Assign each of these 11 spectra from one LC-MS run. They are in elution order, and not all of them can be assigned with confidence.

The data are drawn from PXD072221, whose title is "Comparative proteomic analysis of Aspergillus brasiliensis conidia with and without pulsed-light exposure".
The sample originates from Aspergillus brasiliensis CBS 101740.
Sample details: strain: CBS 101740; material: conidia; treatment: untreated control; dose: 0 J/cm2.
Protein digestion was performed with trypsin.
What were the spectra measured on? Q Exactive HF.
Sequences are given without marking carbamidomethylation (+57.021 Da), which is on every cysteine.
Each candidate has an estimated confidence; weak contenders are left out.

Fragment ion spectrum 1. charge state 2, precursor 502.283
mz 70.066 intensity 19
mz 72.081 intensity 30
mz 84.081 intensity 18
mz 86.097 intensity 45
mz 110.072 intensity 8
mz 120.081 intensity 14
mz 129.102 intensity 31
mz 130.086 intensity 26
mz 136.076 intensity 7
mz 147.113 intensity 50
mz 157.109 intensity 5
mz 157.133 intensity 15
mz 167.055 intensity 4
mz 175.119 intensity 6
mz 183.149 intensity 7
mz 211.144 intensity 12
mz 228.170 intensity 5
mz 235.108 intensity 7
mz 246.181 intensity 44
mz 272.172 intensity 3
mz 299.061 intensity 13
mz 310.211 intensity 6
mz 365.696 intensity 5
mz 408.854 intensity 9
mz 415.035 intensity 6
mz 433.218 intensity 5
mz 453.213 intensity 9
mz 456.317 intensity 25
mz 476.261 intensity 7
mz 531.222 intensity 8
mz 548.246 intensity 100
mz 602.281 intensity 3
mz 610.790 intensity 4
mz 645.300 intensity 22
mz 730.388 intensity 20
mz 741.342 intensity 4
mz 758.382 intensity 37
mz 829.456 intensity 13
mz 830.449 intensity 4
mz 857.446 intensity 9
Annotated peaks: 70.066 imm P, 72.081 imm V, 84.081 imm K-NH3, 86.097 imm L/I, 120.081 imm F, 129.102 y1-H2O, 130.086 y1-NH3, 147.113 y1, 183.149 internal PI-CO, 211.144 internal PI, 228.170 y2-H2O, 246.181 y2, 310.211 internal PIV, 433.218 b3, 456.317 y4, 531.222 b4-NH3, 548.246 b4, 645.300 b5, 730.388 a6, 758.382 b6, 829.456 a7, 857.446 b7
Peptide call: RFEDPIVK (high)
Theoretical neutral mass: 1002.5498 Da
Neutral mass: 1002.551 Da
Residues whose order the peaks leave open: R1-E3

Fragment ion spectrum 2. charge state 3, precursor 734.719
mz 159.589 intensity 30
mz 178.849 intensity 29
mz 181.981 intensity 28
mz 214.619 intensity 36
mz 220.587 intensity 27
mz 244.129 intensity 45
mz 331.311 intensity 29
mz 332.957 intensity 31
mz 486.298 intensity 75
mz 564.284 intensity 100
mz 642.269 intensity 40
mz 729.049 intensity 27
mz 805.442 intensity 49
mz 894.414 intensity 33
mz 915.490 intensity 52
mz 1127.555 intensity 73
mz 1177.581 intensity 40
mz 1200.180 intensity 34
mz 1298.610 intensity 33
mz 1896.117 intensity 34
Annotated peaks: 244.129 b2, 486.298 y4, 564.284 y10^2, 642.269 internal PDGEDK, 729.049 precursor-NH3^3, 805.442 b7, 915.490 y8, 1127.555 y10, 1298.610 y12
Peptide call: KDYLLTAVGNPDGEDKPNKK (fairly high)
Theoretical neutral mass: 2201.1328 Da
Neutral mass: 2201.135 Da
Residues whose order the peaks leave open: K1-D2, Y3-A7, G9-N10, P11-D12, G13-K16, P17-K20

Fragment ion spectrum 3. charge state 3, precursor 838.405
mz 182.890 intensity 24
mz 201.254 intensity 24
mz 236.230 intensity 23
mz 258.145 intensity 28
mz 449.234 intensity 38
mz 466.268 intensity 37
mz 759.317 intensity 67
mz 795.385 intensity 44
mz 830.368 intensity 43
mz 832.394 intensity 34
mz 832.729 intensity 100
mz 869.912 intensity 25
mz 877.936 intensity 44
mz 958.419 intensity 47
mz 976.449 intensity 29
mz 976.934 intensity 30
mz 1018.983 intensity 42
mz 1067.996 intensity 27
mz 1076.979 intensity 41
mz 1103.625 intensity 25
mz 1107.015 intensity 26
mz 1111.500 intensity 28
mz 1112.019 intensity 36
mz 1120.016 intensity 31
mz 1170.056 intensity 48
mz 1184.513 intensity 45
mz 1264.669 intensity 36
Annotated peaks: 258.145 y2-NH3, 449.234 y4, 466.268 y8^2, 759.317 b6, 795.385 y20^3, 830.368 b7, 832.394 precursor-H2O^3, 832.729 precursor-NH3^3, 877.936 y15^2, 958.419 b8, 976.449 b16^2, 1067.996 b18-NH3^2, 1111.500 b19-NH3^2, 1120.016 b19^2, 1264.669 y11
Peptide call: ERQETDAQYQFADRVNISSQK (fairly high)
Theoretical neutral mass: 2512.1942 Da
Neutral mass: 2512.193 Da
Residues whose order the peaks leave open: R2-D6, Y9-Q10, F11-D13, R14-N16, Q20-K21

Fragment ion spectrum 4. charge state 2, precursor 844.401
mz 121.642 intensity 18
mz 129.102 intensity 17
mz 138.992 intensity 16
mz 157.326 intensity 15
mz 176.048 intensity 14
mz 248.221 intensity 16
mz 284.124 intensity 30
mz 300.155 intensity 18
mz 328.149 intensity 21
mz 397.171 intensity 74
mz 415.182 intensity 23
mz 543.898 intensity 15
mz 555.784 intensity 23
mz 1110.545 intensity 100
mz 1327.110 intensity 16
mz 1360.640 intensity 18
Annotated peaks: 129.102 y1-H2O, 300.155 a3, 328.149 b3, 397.171 b4-H2O, 415.182 b4, 555.784 y11^2, 1110.545 y11, 1360.640 y13
Peptide call: (ac)-ADVSYPDTNGHSALAK (low)
Neutral mass: 1686.787 Da

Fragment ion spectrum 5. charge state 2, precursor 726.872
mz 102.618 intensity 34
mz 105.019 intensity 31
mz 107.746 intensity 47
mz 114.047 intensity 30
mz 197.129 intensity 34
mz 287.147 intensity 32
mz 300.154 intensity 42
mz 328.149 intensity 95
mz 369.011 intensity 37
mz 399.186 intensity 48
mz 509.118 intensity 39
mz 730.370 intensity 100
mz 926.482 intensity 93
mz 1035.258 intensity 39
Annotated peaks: 197.129 internal PV, 300.154 a3, 328.149 b3, 399.186 b4, 730.370 y7, 926.482 y9
Peptide call: (ac)-ADVAQPVPAESQAK (fairly high)
Theoretical neutral mass: 1451.7256 Da
Neutral mass: 1451.729 Da
Residues whose order the peaks leave open: A1-V3, P6-V7, P8-K14

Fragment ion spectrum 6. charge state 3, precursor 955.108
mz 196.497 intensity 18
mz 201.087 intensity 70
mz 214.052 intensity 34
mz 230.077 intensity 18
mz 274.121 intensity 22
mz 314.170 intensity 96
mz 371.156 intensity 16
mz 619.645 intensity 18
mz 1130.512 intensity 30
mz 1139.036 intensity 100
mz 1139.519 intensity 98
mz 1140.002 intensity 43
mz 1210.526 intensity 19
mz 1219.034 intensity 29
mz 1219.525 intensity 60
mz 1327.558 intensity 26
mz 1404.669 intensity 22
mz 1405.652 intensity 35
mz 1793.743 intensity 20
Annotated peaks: 201.087 b2, 274.121 internal IC, 314.170 b3, 371.156 internal PASD, 1130.512 y23-NH3^2, 1139.036 y23^2, 1139.519 y12, 1210.526 y24-NH3^2, 1219.034 y24^2, 1327.558 y14, 1405.652 b13-H2O
Peptide call: AEIICPASDISEHISTAGTEGSGTSNMK (low)
Neutral mass: 2862.302 Da

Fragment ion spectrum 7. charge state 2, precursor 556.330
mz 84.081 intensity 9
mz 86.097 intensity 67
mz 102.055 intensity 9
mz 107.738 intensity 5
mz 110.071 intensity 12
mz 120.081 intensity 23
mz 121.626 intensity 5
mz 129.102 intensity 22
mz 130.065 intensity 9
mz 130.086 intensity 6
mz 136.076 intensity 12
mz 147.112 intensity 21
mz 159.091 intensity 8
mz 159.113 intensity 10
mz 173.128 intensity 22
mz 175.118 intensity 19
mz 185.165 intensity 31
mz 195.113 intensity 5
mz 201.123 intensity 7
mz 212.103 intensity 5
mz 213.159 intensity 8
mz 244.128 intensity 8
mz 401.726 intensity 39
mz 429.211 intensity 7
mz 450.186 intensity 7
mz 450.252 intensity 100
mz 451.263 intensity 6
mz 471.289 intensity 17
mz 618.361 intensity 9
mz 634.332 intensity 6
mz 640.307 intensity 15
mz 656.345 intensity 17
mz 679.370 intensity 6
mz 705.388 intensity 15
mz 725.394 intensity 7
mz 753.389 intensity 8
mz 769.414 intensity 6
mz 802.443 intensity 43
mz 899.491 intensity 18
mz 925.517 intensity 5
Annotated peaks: 84.081 imm K-NH3, 86.097 imm L/I, 120.081 imm F, 129.102 y1-H2O, 130.086 y1-NH3, 147.112 y1, 185.165 a2, 195.113 internal PP, 212.103 internal PN, 213.159 b2, 401.726 y7^2, 429.211 internal PPSF, 450.252 y8^2, 471.289 y4, 618.361 y5, 640.307 internal PPSFPN, 705.388 y6, 802.443 y7, 899.491 y8
Peptide call: LVPPSFPNIK (high)
Theoretical neutral mass: 1110.6437 Da
Neutral mass: 1110.645 Da
Residues whose order the peaks leave open: L1-V2, P7-I9

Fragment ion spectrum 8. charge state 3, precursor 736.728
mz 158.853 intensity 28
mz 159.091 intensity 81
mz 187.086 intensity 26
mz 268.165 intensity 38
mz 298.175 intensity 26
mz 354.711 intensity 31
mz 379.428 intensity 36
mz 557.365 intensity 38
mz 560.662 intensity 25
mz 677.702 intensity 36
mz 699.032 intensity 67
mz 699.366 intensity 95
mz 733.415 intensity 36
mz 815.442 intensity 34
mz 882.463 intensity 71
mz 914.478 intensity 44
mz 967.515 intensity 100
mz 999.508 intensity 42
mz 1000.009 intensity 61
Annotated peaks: 268.165 b3, 354.711 y5^2, 699.032 y18^3, 699.366 y18^3 M+1, 733.415 y12^2, 882.463 y15-CH4SO^2, 914.478 y15^2, 967.515 y17-CH4SO^2, 999.508 y17^2, 1000.009 y17^2 M+1
Peptide call: LPGLSM(ox)QTVVTELDLTYRR (fairly high)
Theoretical neutral mass: 2207.1620 Da
Neutral mass: 2207.162 Da
Residues whose order the peaks leave open: S5-Q7, T8-D14, L15-R19

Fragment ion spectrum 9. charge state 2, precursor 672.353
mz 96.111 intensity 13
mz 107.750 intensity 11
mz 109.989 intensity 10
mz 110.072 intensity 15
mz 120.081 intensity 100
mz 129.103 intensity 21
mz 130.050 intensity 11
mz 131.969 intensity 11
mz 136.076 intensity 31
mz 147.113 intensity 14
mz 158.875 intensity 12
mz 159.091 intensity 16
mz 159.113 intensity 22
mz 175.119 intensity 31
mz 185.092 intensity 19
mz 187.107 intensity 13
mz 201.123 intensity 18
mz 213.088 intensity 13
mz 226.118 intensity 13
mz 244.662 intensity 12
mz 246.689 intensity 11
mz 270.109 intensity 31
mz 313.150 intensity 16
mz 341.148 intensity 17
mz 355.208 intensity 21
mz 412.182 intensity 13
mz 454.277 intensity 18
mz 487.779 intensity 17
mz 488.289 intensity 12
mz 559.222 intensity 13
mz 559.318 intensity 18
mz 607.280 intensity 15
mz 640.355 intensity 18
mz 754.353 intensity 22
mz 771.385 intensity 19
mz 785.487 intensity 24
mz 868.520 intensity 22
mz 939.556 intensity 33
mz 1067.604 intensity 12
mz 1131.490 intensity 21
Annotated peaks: 175.119 y1, 185.092 a2, 213.088 b2, 226.118 internal PGA, 270.109 b3, 313.150 a4, 341.148 b4, 412.182 b5, 488.289 y4, 559.222 b6, 559.318 y5, 785.487 y7
Peptide call: DPGAAM(ox)ILAELAR (high)
Theoretical neutral mass: 1342.6915 Da
Neutral mass: 1342.691 Da
Residues whose order the peaks leave open: D1-P2, E10-A12
Likely co-fragmented peptide: DRFSTFFDDLMWVHAK (3+, m/z 672.32): 147.113 y1, 355.208 y3, 454.277 y4, 640.355 y5, 754.353 b6

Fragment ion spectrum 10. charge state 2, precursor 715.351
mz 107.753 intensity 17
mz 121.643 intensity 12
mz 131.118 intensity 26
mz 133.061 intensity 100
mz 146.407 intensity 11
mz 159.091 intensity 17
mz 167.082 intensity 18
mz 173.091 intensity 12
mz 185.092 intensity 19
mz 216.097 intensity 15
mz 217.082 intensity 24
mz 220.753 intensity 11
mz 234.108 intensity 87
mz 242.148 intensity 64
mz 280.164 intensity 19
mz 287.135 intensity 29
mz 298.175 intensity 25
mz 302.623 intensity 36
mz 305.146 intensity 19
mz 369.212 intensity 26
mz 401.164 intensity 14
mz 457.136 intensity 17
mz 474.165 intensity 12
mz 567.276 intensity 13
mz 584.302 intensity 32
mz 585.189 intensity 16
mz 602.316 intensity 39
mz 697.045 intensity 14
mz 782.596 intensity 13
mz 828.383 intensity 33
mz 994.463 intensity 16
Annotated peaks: 133.061 y1, 159.091 imm W, 167.082 internal PS-H2O, 173.091 internal AT, 185.092 internal PS, 216.097 y2-H2O, 217.082 y2-NH3, 234.108 y2, 242.148 b2, 280.164 internal LPS-H2O, 287.135 y3-H2O, 298.175 internal LPS, 305.146 y3, 369.212 internal PSLA, 401.164 internal DGDL, 474.165 internal WDGD, 584.302 y6-H2O, 602.316 y6, 828.383 b7, 994.463 b9-H2O
Peptide call: IQWDGDLPSLATN (fairly high)
Theoretical neutral mass: 1428.6885 Da
Neutral mass: 1428.687 Da
Residues whose order the peaks leave open: I1-Q2, W3-L7, P8-L10

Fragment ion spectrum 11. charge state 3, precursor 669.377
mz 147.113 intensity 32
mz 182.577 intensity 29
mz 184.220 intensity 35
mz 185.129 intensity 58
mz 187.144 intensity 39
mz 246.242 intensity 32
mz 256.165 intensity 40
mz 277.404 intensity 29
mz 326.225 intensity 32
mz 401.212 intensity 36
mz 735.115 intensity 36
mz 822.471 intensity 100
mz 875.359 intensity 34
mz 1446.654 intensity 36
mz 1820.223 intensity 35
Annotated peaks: 147.113 y1, 185.129 b2, 256.165 b3, 822.471 y8
Peptide call: IAAITNDTVATLASLAYAVK (low)
Neutral mass: 2005.109 Da